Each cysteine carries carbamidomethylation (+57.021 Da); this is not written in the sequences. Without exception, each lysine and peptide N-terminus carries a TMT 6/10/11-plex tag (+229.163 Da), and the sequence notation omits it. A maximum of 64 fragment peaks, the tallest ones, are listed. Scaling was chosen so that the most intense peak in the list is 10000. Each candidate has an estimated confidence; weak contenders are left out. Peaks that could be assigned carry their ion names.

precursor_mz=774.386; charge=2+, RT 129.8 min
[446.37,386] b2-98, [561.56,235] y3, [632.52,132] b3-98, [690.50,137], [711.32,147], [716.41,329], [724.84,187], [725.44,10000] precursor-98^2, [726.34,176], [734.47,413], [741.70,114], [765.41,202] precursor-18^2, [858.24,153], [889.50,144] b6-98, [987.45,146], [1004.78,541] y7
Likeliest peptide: FS(ph)WGAEGQK, 99%
Calculated mass: 1546.7587 Da; Matched intensity: 87%; Precursor neutral mass: 1546.757 Da

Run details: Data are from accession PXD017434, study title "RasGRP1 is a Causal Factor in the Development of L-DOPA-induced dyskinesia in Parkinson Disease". Sampled organism(s): Mus musculus. Digestion protease: trypsin. Spectra from Orbitrap Fusion, fragmentation method CID. Expect fragment mass errors of up to 0.5 m/z.